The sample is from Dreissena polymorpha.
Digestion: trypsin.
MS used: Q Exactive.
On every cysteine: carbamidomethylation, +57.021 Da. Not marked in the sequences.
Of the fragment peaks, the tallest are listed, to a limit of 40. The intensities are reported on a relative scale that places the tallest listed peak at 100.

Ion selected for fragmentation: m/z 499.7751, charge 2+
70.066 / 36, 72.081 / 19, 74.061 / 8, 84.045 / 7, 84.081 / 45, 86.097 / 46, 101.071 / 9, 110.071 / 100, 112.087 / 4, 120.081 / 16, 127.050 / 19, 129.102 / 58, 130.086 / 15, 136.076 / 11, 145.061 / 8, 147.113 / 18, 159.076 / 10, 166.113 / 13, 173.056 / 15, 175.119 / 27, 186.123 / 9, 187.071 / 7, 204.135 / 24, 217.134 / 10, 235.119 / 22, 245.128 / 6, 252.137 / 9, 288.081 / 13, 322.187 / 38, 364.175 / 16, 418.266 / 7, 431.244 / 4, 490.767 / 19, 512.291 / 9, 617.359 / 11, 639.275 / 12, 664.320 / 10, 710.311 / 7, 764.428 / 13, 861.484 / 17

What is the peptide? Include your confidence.
HPFAQTLGK (99%)

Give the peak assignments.
y1	147.113
y2	204.135
y4	418.266
y6	617.359
y7	764.428
y8	861.484
y8^2	431.244
b2	235.119
y1-18	129.102
y1-17	130.086
y2-18	186.123
b3-18	364.175
b6-18	664.320
parent-18^2	490.767
int(PF-28)	217.134
int(PF)	245.128
imm(P)	70.066
imm(T)	74.061
imm(Q-17)	84.045
imm(K-17)	84.081
imm(L/I)	86.097
imm(Q)	101.071
imm(H)	110.071
imm(F)	120.081

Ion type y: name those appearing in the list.
y1, y2, y4, y6, y7 and y8.